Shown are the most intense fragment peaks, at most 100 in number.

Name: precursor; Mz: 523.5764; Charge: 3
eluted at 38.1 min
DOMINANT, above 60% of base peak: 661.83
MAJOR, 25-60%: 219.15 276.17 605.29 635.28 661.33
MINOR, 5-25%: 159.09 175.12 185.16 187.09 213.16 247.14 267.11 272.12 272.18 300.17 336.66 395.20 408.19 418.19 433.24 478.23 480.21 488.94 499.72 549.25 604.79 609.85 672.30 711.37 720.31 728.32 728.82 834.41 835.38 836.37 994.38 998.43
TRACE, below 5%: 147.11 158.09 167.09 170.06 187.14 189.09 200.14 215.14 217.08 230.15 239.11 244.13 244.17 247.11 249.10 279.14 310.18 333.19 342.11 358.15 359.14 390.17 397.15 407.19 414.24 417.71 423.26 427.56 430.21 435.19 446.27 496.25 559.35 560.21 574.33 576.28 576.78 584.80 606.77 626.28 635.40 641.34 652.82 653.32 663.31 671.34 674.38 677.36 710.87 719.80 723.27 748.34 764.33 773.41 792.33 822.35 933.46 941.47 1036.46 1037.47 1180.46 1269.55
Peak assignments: {"175.12": "y1+", "276.17": "y2+", "478.23": "y4+", "672.30": "y5+", "336.66": "y5++", "418.19": "y6++", "998.43": "y7+", "499.72": "y7++", "549.25": "y8++", "606.77": "y9++", "1269.55": "y10+", "635.28": "y10++", "728.32": "y11++", "300.17": "b2+", "158.09": "y1-NH3+", "626.28": "y10-H2O++", "719.80": "y11-NH3++", "272.18": "a2+", "272.12": "GDV internal", "359.14": "WGD internal", "397.15": "H(cam)SD internal", "435.19": "GDVY internal", "560.21": "YH(cam)SD internal", "159.09": "imm(W)", "720.31": "y11-NH3++ 13C", "728.82": "y11++ 13C"}
Putative peptide: LWGDVYYH(cam)SDTR (good, 90%)
Modified residues: carbamidomethylation on H8; Theoretical neutral mass: 1567.7056 Da; Precursor mass error: +1.2 ppm; Matched intensity: 35%; Neutral mass: 1567.707 Da; Order taken from the database: S9-D10

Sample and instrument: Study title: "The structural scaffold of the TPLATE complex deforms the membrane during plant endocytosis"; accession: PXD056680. Taxon: Arabidopsis thaliana. The protein sample was treated with trypsin for digestion.